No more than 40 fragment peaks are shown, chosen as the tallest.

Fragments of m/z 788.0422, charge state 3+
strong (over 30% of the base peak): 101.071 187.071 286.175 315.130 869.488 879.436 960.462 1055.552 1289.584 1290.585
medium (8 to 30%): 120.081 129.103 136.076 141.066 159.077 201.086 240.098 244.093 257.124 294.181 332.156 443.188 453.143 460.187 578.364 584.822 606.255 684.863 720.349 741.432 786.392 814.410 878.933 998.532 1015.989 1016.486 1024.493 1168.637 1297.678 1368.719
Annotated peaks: 294.181: y2; 578.364: y5; 741.432: y6; 869.488: y8; 998.532: y9; 1055.552: y10; 1168.637: y11; 584.822: y11²⁺; 1297.678: y12; 1368.719: y13; 684.863: y13²⁺; 814.410: y15²⁺; 878.933: y16²⁺; 960.462: y17²⁺; 1024.493: y18²⁺; 187.071: b2; 315.130: b3; 443.188: b4; 606.255: b5; 129.103: y1-H2O; 1015.989: y18-NH3²⁺; 159.077: a2; 201.086: internal-AE; 244.093: internal-DQ; 257.124: internal-QQ; 453.143: internal-YEC[+57.0215]; 460.187: internal-EC[+57.0215]VA; 101.071: immonium Q; 120.081: immonium F; 136.076: immonium Y; 879.436: y16²⁺ isotope; 1016.486: y18-NH3²⁺ isotope
Leading candidate: ADQQYEC[+57.0215]VAEIGEGAYGKVFK (prob. 0.99)
Share of listed intensity explained: 79%
Bond coverage: 14 of 20
Source protein: Cyclin-dependent kinase 6 (CDK6, Q00534)
Location: 9-29
Protein's organism: Homo sapiens
Measured neutral mass: 2361.105 Da

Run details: Source organism: Homo sapiens. Recorded for this sample: extract: whole proteome; method: triplex SILAC (light/medium/heavy), basic reversed-phase fractionation, Q Exactive; silac mix: light DMSO, medium lenalidomide 1 uM, heavy lenalidomide 10 uM; fraction: 04. Cleavage enzyme: trypsin. Fragmentation type: HCD.